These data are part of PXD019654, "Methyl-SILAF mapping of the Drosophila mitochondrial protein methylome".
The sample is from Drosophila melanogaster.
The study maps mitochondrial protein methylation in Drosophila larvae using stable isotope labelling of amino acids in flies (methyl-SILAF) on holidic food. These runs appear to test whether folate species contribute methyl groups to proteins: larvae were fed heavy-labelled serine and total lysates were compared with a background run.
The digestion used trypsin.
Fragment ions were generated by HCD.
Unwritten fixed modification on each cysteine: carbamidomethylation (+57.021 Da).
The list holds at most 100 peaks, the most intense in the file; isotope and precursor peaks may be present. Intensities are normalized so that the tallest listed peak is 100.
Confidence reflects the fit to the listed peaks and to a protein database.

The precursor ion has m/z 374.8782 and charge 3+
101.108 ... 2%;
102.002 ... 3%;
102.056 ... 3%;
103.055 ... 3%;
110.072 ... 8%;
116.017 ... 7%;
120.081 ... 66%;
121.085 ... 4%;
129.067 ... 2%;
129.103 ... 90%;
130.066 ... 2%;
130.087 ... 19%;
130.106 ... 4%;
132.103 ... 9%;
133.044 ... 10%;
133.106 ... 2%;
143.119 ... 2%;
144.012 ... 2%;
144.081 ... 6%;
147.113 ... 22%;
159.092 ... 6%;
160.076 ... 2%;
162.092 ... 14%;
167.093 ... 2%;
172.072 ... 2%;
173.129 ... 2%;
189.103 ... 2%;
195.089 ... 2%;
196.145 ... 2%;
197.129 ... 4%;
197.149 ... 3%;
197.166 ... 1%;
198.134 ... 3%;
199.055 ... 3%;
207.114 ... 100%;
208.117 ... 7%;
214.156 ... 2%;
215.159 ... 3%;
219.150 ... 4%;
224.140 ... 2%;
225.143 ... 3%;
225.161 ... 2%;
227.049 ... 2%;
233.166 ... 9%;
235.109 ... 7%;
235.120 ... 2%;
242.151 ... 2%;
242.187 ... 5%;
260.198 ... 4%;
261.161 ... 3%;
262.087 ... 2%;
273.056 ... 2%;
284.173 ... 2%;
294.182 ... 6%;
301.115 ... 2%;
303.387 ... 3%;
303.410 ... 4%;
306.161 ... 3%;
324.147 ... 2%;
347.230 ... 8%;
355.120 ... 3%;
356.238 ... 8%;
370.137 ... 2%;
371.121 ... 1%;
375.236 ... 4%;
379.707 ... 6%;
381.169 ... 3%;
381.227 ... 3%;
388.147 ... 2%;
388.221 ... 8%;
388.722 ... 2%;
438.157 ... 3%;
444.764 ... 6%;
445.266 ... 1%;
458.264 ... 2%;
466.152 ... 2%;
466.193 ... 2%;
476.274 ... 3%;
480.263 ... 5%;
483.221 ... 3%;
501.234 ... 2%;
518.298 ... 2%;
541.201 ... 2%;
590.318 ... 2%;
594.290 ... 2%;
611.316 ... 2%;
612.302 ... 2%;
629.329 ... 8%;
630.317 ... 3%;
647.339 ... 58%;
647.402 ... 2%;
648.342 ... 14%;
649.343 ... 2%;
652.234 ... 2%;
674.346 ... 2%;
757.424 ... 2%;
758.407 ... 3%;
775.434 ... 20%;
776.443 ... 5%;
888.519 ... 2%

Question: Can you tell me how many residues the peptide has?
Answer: Its length is 10 residues.

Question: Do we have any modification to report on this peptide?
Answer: No modifications to list.

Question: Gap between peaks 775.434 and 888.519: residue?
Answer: The gap amounts to 113.085; the matching residue is leucine or isoleucine (L/I) at residue mass 113.084.

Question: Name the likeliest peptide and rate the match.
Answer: SFLKGNESLK (0.99)

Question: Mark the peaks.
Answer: 101.108 -> immonium K, 102.056 -> immonium E, 120.081 -> immonium F, 121.085 -> immonium F 13C, 129.103 -> y1-H2O, 130.087 -> y1-NH3, 130.106 -> y1-H2O 13C, 147.113 -> y1, 172.072 -> internal GN, 207.114 -> a2, 208.117 -> a2 13C, 233.166 -> internal FL-CO, 235.109 -> b2, 242.187 -> y2-H2O, 260.198 -> y2, 261.161 -> internal FL, 301.115 -> internal GNE, 347.230 -> y3, 379.707 -> y7-NH3²⁺, 388.147 -> internal GNES, 388.221 -> y7²⁺, 388.722 -> y7²⁺ 13C, 444.764 -> y8²⁺, 445.266 -> y8²⁺ 13C, 458.264 -> y4-H2O, 476.274 -> y4, 518.298 -> y9²⁺, 590.318 -> y5, 629.329 -> y6-H2O, 647.339 -> y6, 648.342 -> y6 13C, 649.343 -> y6 13C2, 757.424 -> y7-H2O, 758.407 -> y7-NH3, 775.434 -> y7, 776.443 -> y7 13C, 888.519 -> y8

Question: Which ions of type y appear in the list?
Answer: y1, y2, y3, y4, y5, y6, y7, y8 and y9.

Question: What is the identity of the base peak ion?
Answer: m/z 207.114 is due to a2, that is, the first 2 residues (SF), charge 1+, minus CO.

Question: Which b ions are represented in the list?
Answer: b2.

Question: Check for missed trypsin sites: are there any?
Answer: No cut occurred after K4, so the count is 1.